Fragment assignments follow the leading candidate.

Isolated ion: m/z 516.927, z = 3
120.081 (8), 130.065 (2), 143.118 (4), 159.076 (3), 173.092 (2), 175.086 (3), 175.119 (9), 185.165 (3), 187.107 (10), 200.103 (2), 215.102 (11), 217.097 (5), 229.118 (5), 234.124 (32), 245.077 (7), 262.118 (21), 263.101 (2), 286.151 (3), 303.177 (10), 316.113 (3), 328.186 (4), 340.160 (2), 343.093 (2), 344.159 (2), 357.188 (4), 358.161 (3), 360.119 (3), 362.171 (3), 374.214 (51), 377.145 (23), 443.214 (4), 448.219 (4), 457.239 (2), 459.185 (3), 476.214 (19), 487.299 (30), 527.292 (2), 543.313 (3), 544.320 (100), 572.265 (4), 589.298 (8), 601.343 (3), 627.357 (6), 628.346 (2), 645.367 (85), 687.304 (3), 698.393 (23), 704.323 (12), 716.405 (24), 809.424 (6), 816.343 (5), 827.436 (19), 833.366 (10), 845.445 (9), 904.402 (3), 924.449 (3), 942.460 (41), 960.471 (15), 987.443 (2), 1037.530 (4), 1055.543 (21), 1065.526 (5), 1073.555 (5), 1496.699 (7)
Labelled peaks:
- 544.320: y5
- 645.367: y6
- 374.214: y3
- 942.460: y9-H2O
- 234.124: a2
- 487.299: y4
- 716.405: y7
- 377.145: b3
- 698.393: y7-H2O
- 1055.543: y10-H2O
- 262.118: b2
- 476.214: b4
- 827.436: y8-H2O
- 960.471: y9
- 704.323: b6
- 215.102: internal DV
- 187.107: internal DV-CO
- 303.177: y2
- 833.366: b7
- 175.119: y1
- 845.445: y8
- 120.081: imm. F
- 589.298: b5
- 245.077: internal DE
- 627.357: y6-H2O
- 816.343: b7-NH3
- 1073.555: y10
- 229.118: internal LD
- 328.186: internal DVL
- 357.188: y3-NH3
- 443.214: internal DVLD
- 448.219: a4
- 286.151: y2-NH3
- 904.402: b8
- 358.161: internal LDE
- 362.171: internal FDV
- 459.185: b4-NH3
- 687.304: b6-NH3
- 159.076: internal TG
- 360.119: b3-NH3
- 316.113: internal DEA
- 527.292: y5-NH3
- 628.346: y6-NH3
- 200.103: internal AQ
- 173.092: internal AT
- 263.101: internal FD
- 987.443: b9-H2O
Top candidate: NFDVLDEATGLAQR, 99%
Modified residues: none; Molecular formula: C66H105N19O24; Calculated monoisotopic mass: 1547.7580 Da; Share of listed intensity explained: 92%; Cleavages seen: 12 of 13; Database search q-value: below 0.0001; From protein: Alkyl hydroperoxide reductase C (ahpC, P0A0B5); Organism: Staphylococcus aureus; Neutral mass: 1547.759 Da; Order taken from the database: N1-F2

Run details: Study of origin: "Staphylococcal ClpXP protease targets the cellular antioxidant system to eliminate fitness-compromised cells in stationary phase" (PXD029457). Sample from Staphylococcus aureus. Proteins were subjected to digestion with trypsin. The mass spectrometer used for acquisition was Orbitrap Fusion Lumos.